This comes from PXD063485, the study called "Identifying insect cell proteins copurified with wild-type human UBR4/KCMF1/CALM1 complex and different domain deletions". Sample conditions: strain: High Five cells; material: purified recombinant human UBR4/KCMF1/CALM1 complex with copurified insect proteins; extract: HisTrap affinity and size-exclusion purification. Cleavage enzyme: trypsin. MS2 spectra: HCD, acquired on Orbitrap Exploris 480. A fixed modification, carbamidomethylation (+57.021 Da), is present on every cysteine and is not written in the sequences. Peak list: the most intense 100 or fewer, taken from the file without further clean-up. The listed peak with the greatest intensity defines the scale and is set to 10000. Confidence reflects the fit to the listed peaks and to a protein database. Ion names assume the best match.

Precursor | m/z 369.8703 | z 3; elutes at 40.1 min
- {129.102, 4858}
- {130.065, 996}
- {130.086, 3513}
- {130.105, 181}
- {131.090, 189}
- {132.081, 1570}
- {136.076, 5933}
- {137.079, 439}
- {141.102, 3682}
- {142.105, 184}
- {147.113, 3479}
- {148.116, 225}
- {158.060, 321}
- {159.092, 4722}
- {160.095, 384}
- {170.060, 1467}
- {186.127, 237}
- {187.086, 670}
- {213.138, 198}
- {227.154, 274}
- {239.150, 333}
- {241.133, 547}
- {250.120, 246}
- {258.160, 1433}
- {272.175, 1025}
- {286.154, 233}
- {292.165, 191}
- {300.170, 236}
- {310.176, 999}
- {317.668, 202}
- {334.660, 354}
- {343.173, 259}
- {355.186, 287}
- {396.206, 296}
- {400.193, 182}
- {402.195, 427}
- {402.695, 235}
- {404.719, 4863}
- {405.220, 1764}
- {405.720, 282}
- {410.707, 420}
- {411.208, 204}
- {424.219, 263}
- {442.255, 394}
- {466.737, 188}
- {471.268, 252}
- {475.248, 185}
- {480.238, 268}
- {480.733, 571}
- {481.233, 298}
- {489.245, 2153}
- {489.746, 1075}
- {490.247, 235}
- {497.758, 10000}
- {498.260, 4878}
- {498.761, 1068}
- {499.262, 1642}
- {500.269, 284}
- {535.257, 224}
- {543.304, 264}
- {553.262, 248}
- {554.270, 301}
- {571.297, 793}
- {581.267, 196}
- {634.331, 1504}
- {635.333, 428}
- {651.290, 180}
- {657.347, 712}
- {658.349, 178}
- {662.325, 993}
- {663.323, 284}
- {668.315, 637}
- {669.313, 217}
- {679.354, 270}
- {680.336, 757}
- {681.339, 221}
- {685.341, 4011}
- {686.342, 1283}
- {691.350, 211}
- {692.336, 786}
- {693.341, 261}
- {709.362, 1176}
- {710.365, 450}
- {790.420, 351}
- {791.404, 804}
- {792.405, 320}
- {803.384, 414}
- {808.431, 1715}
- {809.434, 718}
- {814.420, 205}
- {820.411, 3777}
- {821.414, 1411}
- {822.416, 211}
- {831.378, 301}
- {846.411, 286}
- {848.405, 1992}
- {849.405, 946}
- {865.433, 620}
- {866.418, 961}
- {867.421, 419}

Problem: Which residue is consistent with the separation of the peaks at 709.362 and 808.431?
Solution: Measured gap 99.069 versus residue mass 99.068: a match to valine (V).

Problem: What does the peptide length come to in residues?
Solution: The peptide is 8 residues long.

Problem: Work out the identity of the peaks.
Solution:
y1+ 147.113
y2+ 310.176
y3+ 424.219
y4+ 553.262
y5+ 709.362
y5++ 355.186
y6+ 808.431
y6++ 404.719
y7++ 497.758
b2+ 300.170
y1-H2O+ 129.102
y1-NH3+ 130.086
y2-H2O+ 292.165
y5-H2O+ 691.350
y5-NH3+ 692.336
y6-H2O+ 790.420
y6-NH3+ 791.404
y6-NH3++ 396.206
y7-NH3++ 489.245
a2+ 272.175
WV-CO internal 258.160
WV internal 286.154
REN internal 400.193
WVR internal 442.255
VREN internal 499.262
WVRE internal 571.297
imm Y 136.076
imm W 159.092
y1-H2O+ iso1 130.105
y1-NH3+ iso1 131.090
imm Y iso1 137.079
y1+ iso1 148.116
imm W iso1 160.095
y6++ iso1 405.220
y6++ iso2 405.720
y7-NH3++ iso1 489.746
y7-NH3++ iso2 490.247
y7++ iso1 498.260
y7++ iso2 498.761
VREN internal iso1 500.269
y5-NH3+ iso1 693.341
y5+ iso1 710.365
y6-NH3+ iso1 792.405
y6+ iso1 809.434

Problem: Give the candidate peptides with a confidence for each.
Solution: IWVRENYK
Chance of being right: 0.99

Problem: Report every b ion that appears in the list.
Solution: b2.